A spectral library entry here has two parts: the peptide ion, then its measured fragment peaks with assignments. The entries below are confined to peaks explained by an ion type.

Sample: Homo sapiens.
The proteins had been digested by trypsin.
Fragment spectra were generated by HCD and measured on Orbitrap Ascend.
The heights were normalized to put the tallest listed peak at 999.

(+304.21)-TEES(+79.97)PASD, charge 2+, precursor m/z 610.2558
141.102[63] internal-PA-CO
159.076[15] internal-AS
169.097[40] internal-PA
203.066[64] y2-H2O
221.076[274] y2
238.118[43] internal-PAS-H2O
256.129[41] internal-PAS
274.103[19] y3-H2O
371.156[38] y4-H2O
389.166[57] y4
406.261[130] b1
507.309[35] a2
517.293[21] b2-H2O
535.304[337] b2
561.267[22] precursor-H3PO4++
636.351[35] a3
646.335[18] b3-H2O
664.347[141] b3
733.368[999] b4-H3PO4
830.420[68] b5-H3PO4
831.345[22] b4
901.458[157] b6-H3PO4
971.440[32] a6
999.434[55] b6
Assignment confidence: 99%